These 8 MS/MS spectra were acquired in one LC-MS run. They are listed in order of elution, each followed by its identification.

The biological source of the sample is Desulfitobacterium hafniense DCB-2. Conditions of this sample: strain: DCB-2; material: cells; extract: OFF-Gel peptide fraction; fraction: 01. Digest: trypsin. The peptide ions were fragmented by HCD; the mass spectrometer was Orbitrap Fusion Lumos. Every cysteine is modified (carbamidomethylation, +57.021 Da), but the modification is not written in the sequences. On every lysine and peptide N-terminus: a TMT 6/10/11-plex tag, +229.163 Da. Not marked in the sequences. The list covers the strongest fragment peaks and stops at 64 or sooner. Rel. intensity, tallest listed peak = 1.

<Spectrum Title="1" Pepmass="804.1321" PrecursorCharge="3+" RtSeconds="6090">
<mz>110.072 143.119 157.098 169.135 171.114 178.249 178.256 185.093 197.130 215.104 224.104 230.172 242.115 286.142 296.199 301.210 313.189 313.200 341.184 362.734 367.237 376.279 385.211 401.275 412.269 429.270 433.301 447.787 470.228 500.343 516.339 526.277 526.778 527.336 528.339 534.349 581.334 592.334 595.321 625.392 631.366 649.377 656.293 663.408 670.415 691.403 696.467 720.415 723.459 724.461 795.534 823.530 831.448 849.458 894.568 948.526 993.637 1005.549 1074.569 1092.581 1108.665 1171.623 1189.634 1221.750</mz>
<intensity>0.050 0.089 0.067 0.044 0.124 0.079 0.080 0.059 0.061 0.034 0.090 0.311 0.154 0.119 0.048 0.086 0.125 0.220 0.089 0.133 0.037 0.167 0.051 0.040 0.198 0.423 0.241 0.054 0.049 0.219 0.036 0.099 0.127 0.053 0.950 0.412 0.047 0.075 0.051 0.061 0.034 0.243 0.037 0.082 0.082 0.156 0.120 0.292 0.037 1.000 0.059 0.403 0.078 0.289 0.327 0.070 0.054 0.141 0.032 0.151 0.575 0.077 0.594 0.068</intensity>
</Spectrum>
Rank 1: AQVPVVAVDIPSGVEADTGK, very strong
Formula: C101[13C]8H182N24[15N]2O34
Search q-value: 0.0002
Taxon: Desulfitobacterium hafniense
Ions assigned:
143.119	internal-VA-CO
157.098	internal-GV
169.135	internal-VP-CO
171.114	internal-VA
185.093	internal-PS
197.130	internal-VP
215.104	internal-VD
224.104	internal-PSG-H2O
230.172	whole tag
242.115	internal-PSG
286.142	internal-AVD
296.199	internal-VPV
301.210	b1
341.184	internal-PSGV
367.237	internal-PVVA
376.279	y1
385.211	internal-VAVD
401.275	a2
429.270	b2
433.301	y2
470.228	internal-PSGVE
500.343	a3
516.339	y3-H2O
528.339	b3
534.349	y3
581.334	internal-PVVAVD
595.321	y10++
625.392	b4
631.366	y4-H2O
649.377	y4
696.467	a5
720.415	y5
724.461	b5
795.534	a6
823.530	b6
831.448	y6-H2O
849.458	y6
894.568	b7
948.526	y7
993.637	b8
1005.549	y8
1074.569	y9-H2O
1092.581	y9
1108.665	b9
1171.623	y10-H2O
1189.634	y10
1221.750	b10

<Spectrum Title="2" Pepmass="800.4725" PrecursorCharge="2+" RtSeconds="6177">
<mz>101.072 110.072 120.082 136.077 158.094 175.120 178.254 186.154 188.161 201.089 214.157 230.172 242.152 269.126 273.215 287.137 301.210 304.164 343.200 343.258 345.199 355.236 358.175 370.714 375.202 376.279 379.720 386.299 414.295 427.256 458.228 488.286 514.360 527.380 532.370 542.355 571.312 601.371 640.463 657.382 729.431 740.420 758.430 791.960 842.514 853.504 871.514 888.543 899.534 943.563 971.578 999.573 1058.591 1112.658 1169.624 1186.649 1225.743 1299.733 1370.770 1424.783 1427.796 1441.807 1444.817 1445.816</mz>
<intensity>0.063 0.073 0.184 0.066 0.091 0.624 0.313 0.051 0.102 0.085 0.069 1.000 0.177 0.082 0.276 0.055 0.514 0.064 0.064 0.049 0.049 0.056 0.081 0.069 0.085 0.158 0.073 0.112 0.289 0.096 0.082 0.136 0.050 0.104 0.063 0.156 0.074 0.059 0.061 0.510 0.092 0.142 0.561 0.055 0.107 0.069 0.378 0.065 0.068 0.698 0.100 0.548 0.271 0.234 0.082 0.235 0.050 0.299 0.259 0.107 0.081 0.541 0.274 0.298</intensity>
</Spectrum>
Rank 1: ALQDTIQIIAER, very strong
Formula: C67[13C]4H123N18[15N]O22
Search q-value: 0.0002
Taxon: Desulfitobacterium hafniense
Ions assigned:
101.072	immonium Q
158.094	y1-NH3
175.120	y1
201.089	internal-AE
214.157	internal-LQ-CO
230.172	whole tag
242.152	internal-LQ
273.215	a1
287.137	y2-NH3
301.210	b1
304.164	y2
343.200	internal-TIQ
355.236	internal-IQI
358.175	y3-NH3
375.202	y3
386.299	a2
414.295	b2
427.256	internal-IIAE
458.228	internal-LQDT
488.286	y4
514.360	a3
542.355	b3
601.371	y5
657.382	b4
729.431	y6
740.420	b5-H2O
758.430	b5
791.960	precursor-NH3++
842.514	y7
853.504	b6-H2O
871.514	b6
943.563	y8
971.578	a7
999.573	b7
1058.591	y9
1112.658	b8
1169.624	y10-NH3
1186.649	y10
1225.743	b9
1299.733	y11

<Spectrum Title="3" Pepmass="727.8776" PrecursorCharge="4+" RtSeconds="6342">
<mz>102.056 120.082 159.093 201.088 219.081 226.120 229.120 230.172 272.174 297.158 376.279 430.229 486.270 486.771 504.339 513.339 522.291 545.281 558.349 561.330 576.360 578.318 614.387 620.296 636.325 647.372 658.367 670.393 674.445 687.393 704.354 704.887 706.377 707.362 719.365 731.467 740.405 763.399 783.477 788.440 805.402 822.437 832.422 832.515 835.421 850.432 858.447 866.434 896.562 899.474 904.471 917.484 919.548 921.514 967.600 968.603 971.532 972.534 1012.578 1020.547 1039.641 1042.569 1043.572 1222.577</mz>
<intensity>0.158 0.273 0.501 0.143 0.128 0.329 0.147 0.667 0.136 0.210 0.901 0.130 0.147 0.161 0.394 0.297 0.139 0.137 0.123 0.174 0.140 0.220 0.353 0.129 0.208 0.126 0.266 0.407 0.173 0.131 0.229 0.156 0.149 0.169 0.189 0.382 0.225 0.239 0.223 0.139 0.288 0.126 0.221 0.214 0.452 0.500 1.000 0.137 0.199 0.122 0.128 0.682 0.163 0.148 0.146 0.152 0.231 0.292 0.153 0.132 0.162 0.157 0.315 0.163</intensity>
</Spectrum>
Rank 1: SFNQGSWEGVVEFAEANNVTHK, strong
Formula: C124[13C]8H196N32[15N]2O40
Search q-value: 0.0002
Taxon: Desulfitobacterium hafniense
Ions assigned:
102.056	immonium E
120.082	immonium F
159.093	immonium W
230.172	whole tag
376.279	y1
513.339	y2
578.318	b3
614.387	y3
706.377	b4
763.399	b5
822.437	a6
832.422	b6-H2O
850.432	b6
1012.578	y7
1222.577	b9

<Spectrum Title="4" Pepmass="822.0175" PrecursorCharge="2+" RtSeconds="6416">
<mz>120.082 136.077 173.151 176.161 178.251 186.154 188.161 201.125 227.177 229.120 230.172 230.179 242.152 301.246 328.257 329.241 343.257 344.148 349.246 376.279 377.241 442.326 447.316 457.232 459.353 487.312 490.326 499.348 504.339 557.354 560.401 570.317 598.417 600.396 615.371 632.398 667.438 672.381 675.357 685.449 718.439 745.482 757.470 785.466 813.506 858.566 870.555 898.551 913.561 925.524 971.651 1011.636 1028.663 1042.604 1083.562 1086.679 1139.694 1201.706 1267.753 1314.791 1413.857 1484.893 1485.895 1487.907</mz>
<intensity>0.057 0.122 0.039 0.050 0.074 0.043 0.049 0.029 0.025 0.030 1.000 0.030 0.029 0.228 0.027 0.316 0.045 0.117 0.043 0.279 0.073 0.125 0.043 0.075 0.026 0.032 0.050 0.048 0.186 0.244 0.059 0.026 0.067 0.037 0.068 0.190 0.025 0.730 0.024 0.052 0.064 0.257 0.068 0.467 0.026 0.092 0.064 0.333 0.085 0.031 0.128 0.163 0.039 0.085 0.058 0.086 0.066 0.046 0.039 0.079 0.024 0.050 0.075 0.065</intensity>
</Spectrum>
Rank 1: VLDDLILQQK, very strong
Formula: C69[13C]8H133N15[15N]2O21
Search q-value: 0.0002
Taxon: Desulfitobacterium hafniense
Ions assigned:
201.125	internal-LD-CO
227.177	internal-LI
229.120	internal-LD
230.172	whole tag
242.152	internal-LQ
301.246	a1
329.241	b1
344.148	internal-LDD
376.279	y1
442.326	b2
457.232	internal-LDDL
487.312	y2-NH3
504.339	y2
557.354	b3
615.371	y3-NH3
632.398	y3
672.381	b4
745.482	y4
757.470	a5
785.466	b5
813.506	precursor-NH3++
858.566	y5
870.555	a6
898.551	b6
971.651	y6
1011.636	b7
1086.679	y7
1139.694	b8
1201.706	y8
1267.753	b9
1314.791	y9

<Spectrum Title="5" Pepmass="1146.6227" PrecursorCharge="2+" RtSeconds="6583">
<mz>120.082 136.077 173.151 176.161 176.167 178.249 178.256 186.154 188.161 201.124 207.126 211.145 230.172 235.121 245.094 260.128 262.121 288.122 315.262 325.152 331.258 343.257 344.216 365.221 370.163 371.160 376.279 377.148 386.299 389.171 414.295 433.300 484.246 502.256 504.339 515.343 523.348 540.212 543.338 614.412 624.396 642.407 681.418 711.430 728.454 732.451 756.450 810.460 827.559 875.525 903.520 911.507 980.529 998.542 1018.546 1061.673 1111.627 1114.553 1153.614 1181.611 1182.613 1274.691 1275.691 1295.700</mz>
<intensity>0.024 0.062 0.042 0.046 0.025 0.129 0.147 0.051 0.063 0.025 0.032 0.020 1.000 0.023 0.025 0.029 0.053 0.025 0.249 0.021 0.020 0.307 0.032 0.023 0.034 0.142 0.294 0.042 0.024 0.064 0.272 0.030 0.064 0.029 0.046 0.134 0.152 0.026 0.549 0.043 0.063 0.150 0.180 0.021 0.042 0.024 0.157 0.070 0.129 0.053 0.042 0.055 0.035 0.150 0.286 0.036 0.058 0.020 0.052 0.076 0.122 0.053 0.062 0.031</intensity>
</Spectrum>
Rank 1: IAEVNFDYISTEGTFK, very strong
Formula: C100[13C]8H164N20[15N]2O32
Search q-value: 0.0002
Taxon: Desulfitobacterium hafniense
Ions assigned:
120.082	immonium F
136.077	immonium Y
201.124	internal-IS
230.172	whole tag
262.121	internal-NF
288.122	internal-TEG
315.262	a1
343.257	b1
376.279	y1
377.148	internal-NFD
386.299	a2
389.171	internal-TEGT
414.295	b2
515.343	a3
523.348	y2
540.212	internal-NFDY
543.338	b3
614.412	a4
624.396	y3
642.407	b4
681.418	y4
728.454	a5
756.450	b5
810.460	y5
875.525	a6
903.520	b6
911.507	y6
980.529	y7-H2O
998.542	y7
1018.546	b7
1111.627	y8
1153.614	a8
1181.611	b8
1274.691	y9
1275.691	y9 isotope

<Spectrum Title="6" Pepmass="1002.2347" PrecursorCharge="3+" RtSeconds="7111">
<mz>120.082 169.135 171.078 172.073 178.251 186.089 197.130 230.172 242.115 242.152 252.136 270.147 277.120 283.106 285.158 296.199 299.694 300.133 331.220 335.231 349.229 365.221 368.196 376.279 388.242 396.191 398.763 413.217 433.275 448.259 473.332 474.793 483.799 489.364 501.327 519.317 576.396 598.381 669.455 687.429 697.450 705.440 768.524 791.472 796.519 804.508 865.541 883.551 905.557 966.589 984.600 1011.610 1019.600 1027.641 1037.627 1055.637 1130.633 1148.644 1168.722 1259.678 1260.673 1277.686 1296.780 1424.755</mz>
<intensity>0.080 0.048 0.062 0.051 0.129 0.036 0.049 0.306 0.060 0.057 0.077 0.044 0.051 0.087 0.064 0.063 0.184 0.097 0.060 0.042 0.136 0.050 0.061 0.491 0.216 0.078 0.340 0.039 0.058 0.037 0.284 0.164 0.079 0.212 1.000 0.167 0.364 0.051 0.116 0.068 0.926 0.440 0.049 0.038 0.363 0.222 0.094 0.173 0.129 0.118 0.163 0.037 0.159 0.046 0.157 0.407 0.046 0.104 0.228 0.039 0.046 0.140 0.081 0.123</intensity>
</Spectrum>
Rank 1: TGIPVVSTAIQGNLFEENTVESLK, very strong
Formula: C128[13C]8H224N30[15N]2O43
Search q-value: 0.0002
Taxon: Desulfitobacterium hafniense
Ions assigned:
120.082	immonium F
169.135	internal-PV-CO
172.073	internal-GN
186.089	internal-QG
197.130	internal-PV
230.172	whole tag
242.152	internal-IQ
277.120	internal-FE
285.158	internal-GNL
296.199	internal-PVV
300.133	internal-QGN
331.220	b1
376.279	y1
388.242	b2
413.217	internal-IQGN
473.332	a3
489.364	y2
501.327	b3
576.396	y3
598.381	b4
669.455	a5
687.429	y4-H2O
697.450	b5
705.440	y4
768.524	a6
796.519	b6
804.508	y5
865.541	b7-H2O
883.551	b7
905.557	y6
966.589	b8-H2O
984.600	b8
1019.600	y7
1027.641	a9
1037.627	b9-H2O
1055.637	b9
1130.633	y8-H2O
1148.644	y8
1168.722	b10
1259.678	y9-H2O
1260.673	y9-H2O isotope
1277.686	y9
1296.780	b11
1424.755	y10

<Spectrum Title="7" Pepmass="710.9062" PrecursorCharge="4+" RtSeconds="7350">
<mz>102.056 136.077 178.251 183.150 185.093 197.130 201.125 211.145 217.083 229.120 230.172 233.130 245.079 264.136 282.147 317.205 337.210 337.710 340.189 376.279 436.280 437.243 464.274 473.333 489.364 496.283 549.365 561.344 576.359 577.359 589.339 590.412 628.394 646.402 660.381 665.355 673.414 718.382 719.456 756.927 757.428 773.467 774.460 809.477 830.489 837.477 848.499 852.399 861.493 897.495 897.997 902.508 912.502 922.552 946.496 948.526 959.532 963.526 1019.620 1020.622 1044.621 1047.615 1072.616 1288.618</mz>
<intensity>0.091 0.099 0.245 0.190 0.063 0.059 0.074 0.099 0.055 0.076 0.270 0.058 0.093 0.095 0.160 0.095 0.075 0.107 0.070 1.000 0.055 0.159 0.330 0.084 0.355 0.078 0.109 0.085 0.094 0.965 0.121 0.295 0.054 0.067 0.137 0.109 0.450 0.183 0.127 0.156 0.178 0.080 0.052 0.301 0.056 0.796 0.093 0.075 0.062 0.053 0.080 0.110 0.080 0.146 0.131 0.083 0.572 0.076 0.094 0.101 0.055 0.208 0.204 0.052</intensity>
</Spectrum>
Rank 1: SFLPYPLPPSPPIELDEETIK, very strong
Formula: C129[13C]8H212N24[15N]2O38
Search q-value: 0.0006
Taxon: Desulfitobacterium hafniense
Ions assigned:
102.056	immonium E
136.077	immonium Y
183.150	internal-LP-CO
185.093	internal-PS
201.125	internal-LD-CO
211.145	internal-LP
217.083	internal-DE-CO
229.120	internal-LD
230.172	whole tag
245.079	internal-DE
264.136	internal-PPS-H2O
282.147	internal-PPS
317.205	b1
340.189	internal-PIE
376.279	y1
436.280	a2
437.243	internal-PPIE
464.274	b2
489.364	y2
549.365	a3
577.359	b3
589.339	internal-PLPPSP
590.412	y3
665.355	internal-PPIELD
719.456	y4
756.927	y11++
757.428	y11++ isotope
809.477	a5
830.489	y5-H2O
837.477	b5
848.499	y5
897.495	y14++
897.997	y14++ isotope
946.496	y6-NH3
963.526	y6
1019.620	a7
1020.622	a7 isotope
1047.615	b7

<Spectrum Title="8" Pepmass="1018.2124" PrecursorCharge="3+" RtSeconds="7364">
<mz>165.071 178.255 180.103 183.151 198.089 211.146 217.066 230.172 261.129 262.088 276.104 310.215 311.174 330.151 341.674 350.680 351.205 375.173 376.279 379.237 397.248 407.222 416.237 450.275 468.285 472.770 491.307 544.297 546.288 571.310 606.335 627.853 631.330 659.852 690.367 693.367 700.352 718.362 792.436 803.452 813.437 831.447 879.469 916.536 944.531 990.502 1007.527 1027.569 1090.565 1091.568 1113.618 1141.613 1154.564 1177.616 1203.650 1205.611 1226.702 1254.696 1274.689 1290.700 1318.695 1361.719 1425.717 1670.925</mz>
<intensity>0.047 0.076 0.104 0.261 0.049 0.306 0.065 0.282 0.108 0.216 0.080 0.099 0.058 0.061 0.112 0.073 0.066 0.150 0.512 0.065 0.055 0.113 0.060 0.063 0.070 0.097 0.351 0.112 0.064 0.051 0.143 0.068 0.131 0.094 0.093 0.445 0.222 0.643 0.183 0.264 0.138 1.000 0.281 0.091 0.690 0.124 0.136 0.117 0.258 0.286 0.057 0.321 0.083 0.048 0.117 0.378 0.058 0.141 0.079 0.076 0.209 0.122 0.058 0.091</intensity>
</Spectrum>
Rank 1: GEQSSIIM(ox)NIPLVSAIM(ox)QSVSDDK, very strong
Formula: C124[13C]8H224N30[15N]2O45S2
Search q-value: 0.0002
Taxon: Desulfitobacterium hafniense
Ions assigned:
183.151	internal-IP-CO
211.146	internal-IP
230.172	whole tag
261.129	internal-IM(ox)
262.088	internal-M(ox)N
276.104	internal-M(ox)Q
310.215	internal-PLV
375.173	internal-IM(ox)N
376.279	y1
397.248	internal-PLVS
416.237	b2
468.285	internal-PLVSA
491.307	y2
544.297	b3
606.335	y3
631.330	b4
690.367	a5
693.367	y4
700.352	b5-H2O
718.362	b5
792.436	y5
803.452	a6
813.437	b6-H2O
831.447	b6
879.469	y6
916.536	a7
944.531	b7
990.502	y7-NH3
1007.527	y7
1027.569	b8-CH4SO
1090.565	y8-CH4SO
1091.568	b8
1141.613	b9-CH4SO
1154.564	y8
1177.616	a9
1203.650	y9-CH4SO
1205.611	b9
1254.696	b10-CH4SO
1274.689	y10-CH4SO
1290.700	a10
1318.695	b10
1361.719	y11-CH4SO
1425.717	y11
1670.925	y14-CH4SO